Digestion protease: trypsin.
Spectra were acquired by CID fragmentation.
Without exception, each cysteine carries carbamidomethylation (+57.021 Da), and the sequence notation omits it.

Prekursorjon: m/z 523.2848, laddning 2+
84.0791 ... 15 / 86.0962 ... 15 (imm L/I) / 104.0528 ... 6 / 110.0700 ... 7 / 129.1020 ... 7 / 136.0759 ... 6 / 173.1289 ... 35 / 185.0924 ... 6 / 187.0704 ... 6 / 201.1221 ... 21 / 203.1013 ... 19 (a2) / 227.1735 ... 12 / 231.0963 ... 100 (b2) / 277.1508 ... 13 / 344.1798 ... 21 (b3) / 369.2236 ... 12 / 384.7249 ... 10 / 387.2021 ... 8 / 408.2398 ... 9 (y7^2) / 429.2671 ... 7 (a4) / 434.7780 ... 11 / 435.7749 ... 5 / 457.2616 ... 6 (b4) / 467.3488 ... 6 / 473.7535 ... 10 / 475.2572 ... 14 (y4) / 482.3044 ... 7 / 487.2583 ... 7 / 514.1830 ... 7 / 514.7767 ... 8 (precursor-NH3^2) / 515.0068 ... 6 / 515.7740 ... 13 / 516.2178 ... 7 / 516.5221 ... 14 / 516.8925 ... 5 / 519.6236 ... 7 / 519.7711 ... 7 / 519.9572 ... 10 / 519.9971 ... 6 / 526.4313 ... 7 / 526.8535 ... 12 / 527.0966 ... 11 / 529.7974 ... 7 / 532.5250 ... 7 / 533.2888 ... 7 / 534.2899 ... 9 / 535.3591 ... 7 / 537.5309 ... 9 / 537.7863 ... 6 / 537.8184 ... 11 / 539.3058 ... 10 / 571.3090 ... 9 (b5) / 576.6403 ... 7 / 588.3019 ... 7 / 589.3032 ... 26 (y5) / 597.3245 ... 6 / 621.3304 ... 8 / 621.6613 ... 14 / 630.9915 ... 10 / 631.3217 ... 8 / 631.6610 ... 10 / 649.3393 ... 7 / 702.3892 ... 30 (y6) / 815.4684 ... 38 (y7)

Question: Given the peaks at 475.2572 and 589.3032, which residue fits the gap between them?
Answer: They sit 114.0460 apart, and that matches asparagine (N) (residue mass 114.0429).

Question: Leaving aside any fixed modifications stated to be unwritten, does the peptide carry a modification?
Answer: No, none to report.

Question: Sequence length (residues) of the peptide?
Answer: Length: 9 residues.

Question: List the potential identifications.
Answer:
* TELLNSNVR [0.95]

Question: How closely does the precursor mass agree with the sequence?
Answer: The calculated m/z equals 523.2855; accordingly, the error equals -1.3 ppm.